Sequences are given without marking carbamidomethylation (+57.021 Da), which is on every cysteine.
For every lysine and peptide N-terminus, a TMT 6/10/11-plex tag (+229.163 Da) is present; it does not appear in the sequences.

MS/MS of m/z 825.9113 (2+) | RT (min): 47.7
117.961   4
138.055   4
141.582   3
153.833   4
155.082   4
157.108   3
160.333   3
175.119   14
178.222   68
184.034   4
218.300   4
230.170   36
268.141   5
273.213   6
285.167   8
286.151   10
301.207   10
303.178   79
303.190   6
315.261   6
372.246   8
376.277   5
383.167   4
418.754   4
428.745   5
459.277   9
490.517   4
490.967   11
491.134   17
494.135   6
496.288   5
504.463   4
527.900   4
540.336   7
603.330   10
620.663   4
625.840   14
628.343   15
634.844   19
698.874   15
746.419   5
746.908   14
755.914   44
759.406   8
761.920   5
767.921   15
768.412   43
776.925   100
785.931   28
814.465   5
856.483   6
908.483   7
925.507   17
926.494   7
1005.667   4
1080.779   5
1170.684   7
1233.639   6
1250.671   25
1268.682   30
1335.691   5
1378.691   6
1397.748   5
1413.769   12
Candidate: AASSGPRS(ph)PLDQR
Match confidence: near certain
Other possibilities: none close
Formula: C62[13C]4H113N21[15N]O25P
Error: -0.5 ppm
Matched intensity: 44%
Bond coverage: 8 of 12
Taxon: Mus musculus
Peak identities:
y1	175.119
y2	303.178
y5	628.343
b1	301.207
b2	372.246
b3	459.277
b5	603.330
b7	856.483
b7^2+	428.745
y1-H2O	157.108
y2-H2O	285.167
y2-NH3	286.151
b8-H3PO4	925.507
b11-H3PO4	1250.671
b11-H3PO4^2+	625.840
a1	273.213
precursor-H3PO4^2+	776.925
whole tag	230.170

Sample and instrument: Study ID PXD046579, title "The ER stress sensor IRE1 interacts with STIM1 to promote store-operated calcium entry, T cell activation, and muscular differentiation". The analysed material came from Mus musculus. Sample details: strain: mouse embryonic fibroblasts; material: cells; medium: 25 mM glucose medium; extract: Fe-NTA phosphopeptide enrichment; mixed genotypes: IRE1 knockout and IRE1 knockout with IRE1-HA re-expression. Proteolysis: trypsin. Instrument: Orbitrap Fusion Lumos; fragmentation: HCD.